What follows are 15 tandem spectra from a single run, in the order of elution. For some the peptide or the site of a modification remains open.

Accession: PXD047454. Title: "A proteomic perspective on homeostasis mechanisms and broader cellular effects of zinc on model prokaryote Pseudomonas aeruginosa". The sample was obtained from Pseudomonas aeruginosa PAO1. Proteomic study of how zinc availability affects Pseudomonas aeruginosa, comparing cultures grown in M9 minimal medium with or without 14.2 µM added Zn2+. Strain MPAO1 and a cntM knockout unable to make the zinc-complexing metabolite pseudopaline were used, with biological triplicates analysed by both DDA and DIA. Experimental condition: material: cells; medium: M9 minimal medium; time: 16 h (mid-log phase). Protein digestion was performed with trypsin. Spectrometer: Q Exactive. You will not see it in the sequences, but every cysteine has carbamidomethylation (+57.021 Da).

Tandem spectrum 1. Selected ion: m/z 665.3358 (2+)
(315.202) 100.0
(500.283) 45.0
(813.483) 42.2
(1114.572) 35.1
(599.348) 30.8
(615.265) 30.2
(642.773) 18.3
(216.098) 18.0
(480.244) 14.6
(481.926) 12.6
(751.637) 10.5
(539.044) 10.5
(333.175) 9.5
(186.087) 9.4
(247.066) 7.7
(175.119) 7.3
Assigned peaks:
m/z 175.119: y(1) +R
m/z 1114.572: y(9)
m/z 216.098: b(2) +QS
m/z 615.265: b(6)
Top hit: QSAAEQRQQQR, probability 40% or something unlisted, probability 60%

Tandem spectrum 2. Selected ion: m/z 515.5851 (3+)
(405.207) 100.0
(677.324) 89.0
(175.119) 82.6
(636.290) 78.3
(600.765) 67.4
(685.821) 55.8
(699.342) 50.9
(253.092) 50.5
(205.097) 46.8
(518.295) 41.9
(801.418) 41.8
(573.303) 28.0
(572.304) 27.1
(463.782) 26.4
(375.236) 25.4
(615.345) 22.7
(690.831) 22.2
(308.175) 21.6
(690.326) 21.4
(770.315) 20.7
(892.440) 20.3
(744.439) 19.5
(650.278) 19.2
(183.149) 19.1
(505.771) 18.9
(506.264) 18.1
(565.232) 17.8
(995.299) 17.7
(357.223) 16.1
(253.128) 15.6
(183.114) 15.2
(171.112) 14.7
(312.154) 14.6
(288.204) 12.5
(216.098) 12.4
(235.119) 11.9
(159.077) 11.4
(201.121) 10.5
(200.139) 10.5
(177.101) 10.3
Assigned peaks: nothing assigned
Top hit: none found

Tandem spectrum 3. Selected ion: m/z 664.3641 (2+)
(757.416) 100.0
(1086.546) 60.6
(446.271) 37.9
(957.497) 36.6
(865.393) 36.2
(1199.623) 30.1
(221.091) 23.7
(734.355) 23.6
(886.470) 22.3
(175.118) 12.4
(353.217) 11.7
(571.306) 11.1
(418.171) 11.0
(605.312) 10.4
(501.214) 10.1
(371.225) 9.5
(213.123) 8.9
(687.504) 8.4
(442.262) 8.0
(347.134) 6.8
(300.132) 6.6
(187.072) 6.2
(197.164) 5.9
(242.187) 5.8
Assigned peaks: nothing assigned
Top hit: unknown

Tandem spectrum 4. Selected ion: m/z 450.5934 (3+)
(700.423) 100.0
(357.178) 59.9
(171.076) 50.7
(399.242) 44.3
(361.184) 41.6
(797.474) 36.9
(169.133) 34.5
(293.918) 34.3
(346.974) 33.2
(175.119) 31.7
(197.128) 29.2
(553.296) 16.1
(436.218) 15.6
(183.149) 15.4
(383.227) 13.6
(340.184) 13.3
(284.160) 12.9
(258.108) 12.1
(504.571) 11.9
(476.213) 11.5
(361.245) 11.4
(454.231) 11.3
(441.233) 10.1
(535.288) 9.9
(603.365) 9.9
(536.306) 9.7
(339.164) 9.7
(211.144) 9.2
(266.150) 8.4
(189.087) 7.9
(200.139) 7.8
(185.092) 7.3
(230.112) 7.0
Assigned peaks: nothing assigned
Top hit: unknown

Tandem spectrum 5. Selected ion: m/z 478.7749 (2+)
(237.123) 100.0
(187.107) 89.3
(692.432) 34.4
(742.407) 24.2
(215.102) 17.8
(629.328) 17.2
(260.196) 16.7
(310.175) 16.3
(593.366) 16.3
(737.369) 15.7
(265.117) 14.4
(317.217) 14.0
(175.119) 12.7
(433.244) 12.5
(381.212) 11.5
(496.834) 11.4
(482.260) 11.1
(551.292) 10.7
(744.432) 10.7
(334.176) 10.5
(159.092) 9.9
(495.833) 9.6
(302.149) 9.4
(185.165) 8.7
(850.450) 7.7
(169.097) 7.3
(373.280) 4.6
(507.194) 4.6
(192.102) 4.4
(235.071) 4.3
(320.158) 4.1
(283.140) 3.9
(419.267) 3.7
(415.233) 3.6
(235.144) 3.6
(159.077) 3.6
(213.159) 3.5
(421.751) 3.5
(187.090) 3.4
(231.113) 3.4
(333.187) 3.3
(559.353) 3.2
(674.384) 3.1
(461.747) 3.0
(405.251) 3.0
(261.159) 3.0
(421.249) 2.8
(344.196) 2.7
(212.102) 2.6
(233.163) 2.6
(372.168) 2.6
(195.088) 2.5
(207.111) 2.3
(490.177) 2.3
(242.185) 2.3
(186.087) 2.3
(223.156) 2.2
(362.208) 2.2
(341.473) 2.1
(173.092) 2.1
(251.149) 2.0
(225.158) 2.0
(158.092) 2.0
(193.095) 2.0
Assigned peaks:
m/z 260.196: y(2) +IK
m/z 317.217: y(3) +G
m/z 593.366: y(5) +LY
m/z 692.432: y(6) +V
m/z 265.117: b(2) +TY
m/z 242.185: y(2)-18
m/z 237.123: a(2)
m/z 334.176: int(LYG)
m/z 433.244: int(VLYG)
Top hit: TYVLYGIK, probability 50% or something unlisted, probability 50%
Another precursor seems to contribute: DVLFTAYK [z=2] - b(2) 215.102, y(2) 310.175, y(3) 381.212, y(4) 482.260, y(5) 629.328, y(6) 742.407

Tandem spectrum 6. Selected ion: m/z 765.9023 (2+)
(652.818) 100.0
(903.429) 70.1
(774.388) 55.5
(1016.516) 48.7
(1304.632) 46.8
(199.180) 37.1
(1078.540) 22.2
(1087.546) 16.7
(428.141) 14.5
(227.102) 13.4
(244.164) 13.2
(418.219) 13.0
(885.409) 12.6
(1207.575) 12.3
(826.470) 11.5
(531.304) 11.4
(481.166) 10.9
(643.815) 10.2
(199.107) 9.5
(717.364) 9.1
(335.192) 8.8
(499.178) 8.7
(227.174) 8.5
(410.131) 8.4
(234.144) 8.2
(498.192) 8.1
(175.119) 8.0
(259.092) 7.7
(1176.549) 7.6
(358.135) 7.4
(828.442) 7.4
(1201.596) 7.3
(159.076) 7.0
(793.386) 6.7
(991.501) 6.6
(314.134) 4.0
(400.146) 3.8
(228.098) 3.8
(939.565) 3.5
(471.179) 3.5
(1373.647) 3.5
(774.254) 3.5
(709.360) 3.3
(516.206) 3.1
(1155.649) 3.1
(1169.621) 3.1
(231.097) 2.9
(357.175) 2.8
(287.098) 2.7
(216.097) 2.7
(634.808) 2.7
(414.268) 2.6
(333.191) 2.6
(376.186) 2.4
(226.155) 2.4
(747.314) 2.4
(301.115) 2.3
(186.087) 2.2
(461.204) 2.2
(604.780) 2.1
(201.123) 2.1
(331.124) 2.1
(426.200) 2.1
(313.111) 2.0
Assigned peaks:
m/z 244.164: y(2) +PK
m/z 414.268: y(4) +GL
m/z 826.470: y(8)
m/z 939.565: y(9) +I
m/z 159.076: b(2) +GT
m/z 226.155: y(2)-18
m/z 228.098: b(3)-18
Top hit: GTSMNTIAQNVGLPK, probability 30% or something unlisted, probability 70%
Another precursor seems to contribute: SAGDNALEGGEIGWR [z=2] - y(1) 175.119, b(3) 216.097, b(4) 331.124, y(3) 418.219, b(6) 516.206, y(4) 531.304, y(6) 717.364, y(7) 774.388, y(8) 903.429, y(9) 1016.516, y(10) 1087.546, y(11) 1201.596

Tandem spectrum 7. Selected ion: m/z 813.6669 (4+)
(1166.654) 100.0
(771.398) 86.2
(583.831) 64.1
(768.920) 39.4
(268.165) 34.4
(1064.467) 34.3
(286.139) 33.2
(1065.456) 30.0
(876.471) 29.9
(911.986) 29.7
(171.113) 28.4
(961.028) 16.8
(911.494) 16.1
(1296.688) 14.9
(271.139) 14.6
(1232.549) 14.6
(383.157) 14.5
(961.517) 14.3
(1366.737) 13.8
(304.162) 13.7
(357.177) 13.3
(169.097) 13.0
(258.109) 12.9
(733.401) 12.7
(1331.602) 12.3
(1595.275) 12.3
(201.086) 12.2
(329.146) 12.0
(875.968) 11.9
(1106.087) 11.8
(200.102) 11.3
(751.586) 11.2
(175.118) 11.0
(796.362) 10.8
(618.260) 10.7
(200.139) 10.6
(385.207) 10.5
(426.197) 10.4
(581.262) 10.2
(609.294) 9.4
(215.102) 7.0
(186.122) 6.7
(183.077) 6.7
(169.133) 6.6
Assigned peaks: nothing assigned
Top hit: no confident match

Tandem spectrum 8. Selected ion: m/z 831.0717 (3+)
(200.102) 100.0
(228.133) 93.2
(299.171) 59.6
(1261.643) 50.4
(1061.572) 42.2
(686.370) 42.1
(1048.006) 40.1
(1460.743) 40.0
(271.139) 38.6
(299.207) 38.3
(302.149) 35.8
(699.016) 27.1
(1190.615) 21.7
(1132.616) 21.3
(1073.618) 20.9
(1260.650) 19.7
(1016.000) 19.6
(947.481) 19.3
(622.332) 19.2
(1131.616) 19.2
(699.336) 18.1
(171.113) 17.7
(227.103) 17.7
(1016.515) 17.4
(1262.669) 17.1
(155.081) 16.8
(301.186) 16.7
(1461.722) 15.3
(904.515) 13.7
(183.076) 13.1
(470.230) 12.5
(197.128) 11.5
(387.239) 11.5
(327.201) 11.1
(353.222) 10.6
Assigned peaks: nothing assigned
Top hit: unidentified

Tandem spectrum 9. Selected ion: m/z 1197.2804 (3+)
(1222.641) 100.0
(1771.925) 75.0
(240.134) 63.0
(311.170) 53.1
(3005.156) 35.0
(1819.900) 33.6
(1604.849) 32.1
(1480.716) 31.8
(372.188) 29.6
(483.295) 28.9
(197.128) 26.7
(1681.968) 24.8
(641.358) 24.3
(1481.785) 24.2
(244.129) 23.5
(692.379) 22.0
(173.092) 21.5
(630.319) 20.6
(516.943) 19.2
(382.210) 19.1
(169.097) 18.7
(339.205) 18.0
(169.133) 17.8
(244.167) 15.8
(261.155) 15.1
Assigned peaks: nothing assigned
Top hit: none found

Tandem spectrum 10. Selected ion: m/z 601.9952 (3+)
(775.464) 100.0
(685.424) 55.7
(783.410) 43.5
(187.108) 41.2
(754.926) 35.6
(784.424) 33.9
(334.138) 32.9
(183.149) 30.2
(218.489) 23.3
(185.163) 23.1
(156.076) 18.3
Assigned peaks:
m/z 775.464: y(7)
m/z 783.410: b(7)
Top hit: VRNNLGEM[Oxidation]VPLASFIK, probability 55% or something unlisted, probability 45%

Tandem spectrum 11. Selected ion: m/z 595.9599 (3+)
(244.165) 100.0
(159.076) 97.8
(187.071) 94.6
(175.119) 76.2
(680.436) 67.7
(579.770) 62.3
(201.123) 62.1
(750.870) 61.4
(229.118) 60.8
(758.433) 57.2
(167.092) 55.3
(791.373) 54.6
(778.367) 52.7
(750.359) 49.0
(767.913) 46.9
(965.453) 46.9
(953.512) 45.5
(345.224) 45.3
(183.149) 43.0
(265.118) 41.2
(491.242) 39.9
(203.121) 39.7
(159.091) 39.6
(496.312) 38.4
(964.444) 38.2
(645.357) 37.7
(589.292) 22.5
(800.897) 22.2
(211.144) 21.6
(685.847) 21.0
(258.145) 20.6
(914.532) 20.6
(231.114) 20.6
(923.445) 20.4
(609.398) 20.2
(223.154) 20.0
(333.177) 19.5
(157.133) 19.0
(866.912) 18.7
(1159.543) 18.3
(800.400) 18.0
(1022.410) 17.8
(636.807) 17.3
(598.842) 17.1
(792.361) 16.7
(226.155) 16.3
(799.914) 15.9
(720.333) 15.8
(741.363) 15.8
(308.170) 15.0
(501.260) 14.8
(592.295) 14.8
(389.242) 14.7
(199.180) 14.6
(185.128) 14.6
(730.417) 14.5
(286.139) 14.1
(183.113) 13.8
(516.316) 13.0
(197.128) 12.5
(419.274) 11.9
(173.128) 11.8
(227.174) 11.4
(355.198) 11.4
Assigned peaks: nothing assigned
Top hit: no confident match

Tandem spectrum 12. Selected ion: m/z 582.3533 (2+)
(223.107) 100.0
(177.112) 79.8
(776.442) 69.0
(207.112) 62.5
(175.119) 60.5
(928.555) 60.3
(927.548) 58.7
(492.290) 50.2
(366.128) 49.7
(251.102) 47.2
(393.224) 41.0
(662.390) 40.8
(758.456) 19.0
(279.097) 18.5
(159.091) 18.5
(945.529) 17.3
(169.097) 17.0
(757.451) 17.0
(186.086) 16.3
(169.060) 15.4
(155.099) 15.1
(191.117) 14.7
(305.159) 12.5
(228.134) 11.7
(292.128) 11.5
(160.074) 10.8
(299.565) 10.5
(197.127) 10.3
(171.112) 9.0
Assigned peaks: nothing assigned
Top hit: no confident match

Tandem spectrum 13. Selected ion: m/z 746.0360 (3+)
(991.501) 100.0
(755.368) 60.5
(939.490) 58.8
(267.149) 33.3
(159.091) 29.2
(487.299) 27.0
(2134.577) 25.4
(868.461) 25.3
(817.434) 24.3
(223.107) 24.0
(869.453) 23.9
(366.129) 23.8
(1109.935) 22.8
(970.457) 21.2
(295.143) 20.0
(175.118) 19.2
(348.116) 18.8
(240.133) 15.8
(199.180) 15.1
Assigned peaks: nothing assigned
Top hit: no confident match

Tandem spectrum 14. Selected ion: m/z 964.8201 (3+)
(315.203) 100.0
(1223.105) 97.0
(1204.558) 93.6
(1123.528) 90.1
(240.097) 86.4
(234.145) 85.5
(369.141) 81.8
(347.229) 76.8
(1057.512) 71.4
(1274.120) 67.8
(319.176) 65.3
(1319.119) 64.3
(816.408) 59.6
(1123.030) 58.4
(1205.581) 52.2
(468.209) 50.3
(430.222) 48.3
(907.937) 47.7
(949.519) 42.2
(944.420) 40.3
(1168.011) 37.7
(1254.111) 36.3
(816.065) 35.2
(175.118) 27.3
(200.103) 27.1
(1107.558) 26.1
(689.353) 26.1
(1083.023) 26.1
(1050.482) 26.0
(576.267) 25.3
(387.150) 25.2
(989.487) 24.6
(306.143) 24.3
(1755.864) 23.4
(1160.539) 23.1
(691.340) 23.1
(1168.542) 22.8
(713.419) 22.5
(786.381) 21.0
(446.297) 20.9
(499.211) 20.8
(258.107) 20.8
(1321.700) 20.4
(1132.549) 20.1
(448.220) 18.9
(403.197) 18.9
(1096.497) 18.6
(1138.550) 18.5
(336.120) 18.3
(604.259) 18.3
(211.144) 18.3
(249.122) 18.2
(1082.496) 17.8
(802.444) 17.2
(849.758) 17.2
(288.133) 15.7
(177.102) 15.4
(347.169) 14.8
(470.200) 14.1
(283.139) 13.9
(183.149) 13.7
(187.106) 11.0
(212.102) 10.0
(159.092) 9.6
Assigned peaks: nothing assigned
Top hit: no peptide assigned

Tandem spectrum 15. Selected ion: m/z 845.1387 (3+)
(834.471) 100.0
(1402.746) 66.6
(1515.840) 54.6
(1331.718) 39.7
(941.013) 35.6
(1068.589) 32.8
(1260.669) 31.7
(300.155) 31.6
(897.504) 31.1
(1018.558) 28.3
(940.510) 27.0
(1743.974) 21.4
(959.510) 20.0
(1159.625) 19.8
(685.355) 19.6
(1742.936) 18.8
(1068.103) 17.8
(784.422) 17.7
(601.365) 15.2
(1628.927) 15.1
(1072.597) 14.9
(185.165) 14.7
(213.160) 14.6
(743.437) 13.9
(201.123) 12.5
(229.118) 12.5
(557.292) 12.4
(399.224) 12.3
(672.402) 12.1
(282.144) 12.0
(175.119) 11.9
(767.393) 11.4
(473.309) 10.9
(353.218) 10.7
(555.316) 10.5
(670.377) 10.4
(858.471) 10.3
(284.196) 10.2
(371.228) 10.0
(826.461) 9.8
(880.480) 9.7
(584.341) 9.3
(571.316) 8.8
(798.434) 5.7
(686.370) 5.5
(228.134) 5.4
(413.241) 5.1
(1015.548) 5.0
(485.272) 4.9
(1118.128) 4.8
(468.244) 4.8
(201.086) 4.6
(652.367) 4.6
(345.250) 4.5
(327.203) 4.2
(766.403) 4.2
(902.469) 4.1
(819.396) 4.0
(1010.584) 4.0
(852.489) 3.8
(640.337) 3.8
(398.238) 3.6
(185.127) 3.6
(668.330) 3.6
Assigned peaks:
m/z 175.119: y(1) +R
m/z 834.471: y(14)^2
m/z 940.510: y(16)^2 +PD
m/z 1018.558: y(18)^2 +GV
m/z 229.118: b(2) +EV
m/z 300.155: b(3) +A
m/z 399.224: b(4) +V
m/z 555.316: b(6) +VG
m/z 282.144: b(3)-18
m/z 201.123: a(2)
m/z 371.228: a(4)
m/z 327.203: int(AVVG)
m/z 353.218: int(VGVP)
m/z 941.013: y(16)^2 iso1
Top hit: EVAVVGVPDPQWGERPFALLVVR, probability 90%
Elemental formula: C118H185N31O31; Monoisotopic mass: 2532.3853 Da